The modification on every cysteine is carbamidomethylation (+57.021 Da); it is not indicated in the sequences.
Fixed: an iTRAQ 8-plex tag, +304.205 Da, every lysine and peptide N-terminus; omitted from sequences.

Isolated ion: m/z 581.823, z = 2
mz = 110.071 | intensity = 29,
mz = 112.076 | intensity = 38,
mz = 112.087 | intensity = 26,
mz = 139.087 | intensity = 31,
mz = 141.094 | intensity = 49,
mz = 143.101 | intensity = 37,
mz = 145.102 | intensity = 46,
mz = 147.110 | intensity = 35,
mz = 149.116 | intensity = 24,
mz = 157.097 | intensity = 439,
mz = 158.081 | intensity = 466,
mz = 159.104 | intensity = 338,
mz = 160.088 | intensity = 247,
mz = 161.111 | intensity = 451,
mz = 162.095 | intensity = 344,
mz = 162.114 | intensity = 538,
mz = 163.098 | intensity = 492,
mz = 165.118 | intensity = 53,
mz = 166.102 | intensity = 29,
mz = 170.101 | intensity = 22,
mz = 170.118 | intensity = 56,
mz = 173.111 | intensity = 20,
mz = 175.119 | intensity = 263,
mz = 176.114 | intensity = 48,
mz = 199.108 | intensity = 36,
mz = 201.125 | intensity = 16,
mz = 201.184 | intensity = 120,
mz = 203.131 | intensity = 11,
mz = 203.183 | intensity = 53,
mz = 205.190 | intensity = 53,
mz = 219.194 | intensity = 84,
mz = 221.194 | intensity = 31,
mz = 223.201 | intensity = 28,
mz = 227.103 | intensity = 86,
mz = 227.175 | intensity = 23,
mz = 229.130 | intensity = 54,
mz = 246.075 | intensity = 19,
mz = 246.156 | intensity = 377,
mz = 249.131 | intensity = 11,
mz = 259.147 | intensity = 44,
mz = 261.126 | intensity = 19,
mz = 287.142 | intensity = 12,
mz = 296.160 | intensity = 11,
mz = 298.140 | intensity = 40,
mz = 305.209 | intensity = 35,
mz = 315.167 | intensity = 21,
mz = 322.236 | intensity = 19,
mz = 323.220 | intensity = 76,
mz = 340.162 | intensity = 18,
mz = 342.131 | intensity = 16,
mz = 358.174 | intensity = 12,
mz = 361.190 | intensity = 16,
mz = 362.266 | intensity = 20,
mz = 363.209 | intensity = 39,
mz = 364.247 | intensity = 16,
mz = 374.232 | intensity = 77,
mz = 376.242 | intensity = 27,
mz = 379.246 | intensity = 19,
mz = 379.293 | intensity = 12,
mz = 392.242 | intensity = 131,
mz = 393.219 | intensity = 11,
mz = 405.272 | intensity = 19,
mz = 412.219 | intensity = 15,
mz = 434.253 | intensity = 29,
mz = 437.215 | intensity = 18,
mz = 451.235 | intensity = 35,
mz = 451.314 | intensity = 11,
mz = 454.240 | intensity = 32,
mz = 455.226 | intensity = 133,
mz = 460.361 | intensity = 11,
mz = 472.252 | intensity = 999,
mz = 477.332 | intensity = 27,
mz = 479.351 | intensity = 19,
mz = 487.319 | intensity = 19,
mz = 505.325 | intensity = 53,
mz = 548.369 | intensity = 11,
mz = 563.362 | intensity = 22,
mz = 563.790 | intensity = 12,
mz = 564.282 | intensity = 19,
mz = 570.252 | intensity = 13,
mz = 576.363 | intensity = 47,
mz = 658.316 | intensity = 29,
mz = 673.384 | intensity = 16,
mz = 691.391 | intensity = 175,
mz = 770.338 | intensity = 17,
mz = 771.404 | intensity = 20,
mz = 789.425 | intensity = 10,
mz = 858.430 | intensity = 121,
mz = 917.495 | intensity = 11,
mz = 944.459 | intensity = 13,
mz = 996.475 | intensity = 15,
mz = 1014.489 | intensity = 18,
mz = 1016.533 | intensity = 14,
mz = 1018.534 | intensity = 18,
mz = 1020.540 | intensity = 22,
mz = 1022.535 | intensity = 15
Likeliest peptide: SIADPEAR (confident, 98%)
Modified residues: only the fixed ones | Chemical formula: C42[13C]7H83N14[15N]O17 | Explained intensity: 32% | Bonds covered: 6 of 7 | Taxon: Phaeodactylum tricornutum | Neutral mass: 1161.631 Da | Specificity: one end was not made by the enzyme | Order not fixed by the main ion series: P5-E6
Matched peaks: 472.25 (y4), 246.16 (y2), 175.12 (y1), 691.39 (b4), 455.23 (y4-NH3), 392.24 (b1), 229.13 (y2-NH3), 505.33 (b2), 576.36 (b3), 298.14 (int. PEA), 454.24 (y4-H2O), 658.32 (y6), 477.33 (a2), 112.09 (Imm-R-NH3), 771.40 (y7), 487.32 (b2-H2O), 364.25 (a1), 342.13 (int. DPE), 673.38 (b4-H2O), 570.25 (y5-NH3), 358.17 (y3-NH3), 917.50 (b6), 548.37 (a3)

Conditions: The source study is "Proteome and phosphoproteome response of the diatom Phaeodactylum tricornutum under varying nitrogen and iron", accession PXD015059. The material is from Phaeodactylum tricornutum. Sample details: material: cells. Protease: trypsin. Spectra were acquired on LTQ Orbitrap Velos.